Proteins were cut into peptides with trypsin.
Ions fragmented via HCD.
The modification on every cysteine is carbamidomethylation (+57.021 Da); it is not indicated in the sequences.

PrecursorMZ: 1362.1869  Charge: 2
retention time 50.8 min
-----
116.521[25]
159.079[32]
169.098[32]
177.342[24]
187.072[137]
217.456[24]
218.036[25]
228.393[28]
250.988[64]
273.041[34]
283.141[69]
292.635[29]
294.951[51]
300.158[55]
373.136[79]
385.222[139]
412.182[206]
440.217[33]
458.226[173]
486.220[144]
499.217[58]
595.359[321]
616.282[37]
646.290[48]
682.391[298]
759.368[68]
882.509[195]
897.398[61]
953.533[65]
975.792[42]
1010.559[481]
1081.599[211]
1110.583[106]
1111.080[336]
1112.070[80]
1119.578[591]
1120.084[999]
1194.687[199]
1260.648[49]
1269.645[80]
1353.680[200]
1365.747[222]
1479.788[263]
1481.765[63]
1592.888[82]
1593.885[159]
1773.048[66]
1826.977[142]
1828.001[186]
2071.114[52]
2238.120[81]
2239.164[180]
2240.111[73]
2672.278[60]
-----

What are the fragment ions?
385.22 y3, 595.36 y5, 682.39 y6, 882.51 y8, 953.53 y9, 1010.56 y10, 1081.60 y11, 1194.69 y12, 1365.75 y14, 1479.79 y15, 1592.89 y16, 1826.98 y18, 2238.12 y22, 1119.58 y22++, 187.07 b2, 373.14 b4, 486.22 b5, 897.40 b9, 1110.58 y22-H2O++, 1111.08 y22-NH3++, 1260.65 y25-NH3++, 159.08 a2, 458.23 a5, 1353.68 prec-NH3++, 169.10 int PA, 283.14 int PAN, 300.16 int EGL, 412.18 int PANE, 499.22 int PANES, 1120.08 y22++ 13C

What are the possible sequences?
1. ADEGLPANESFLNGNLAGASLSPLHTK (confidence 99%)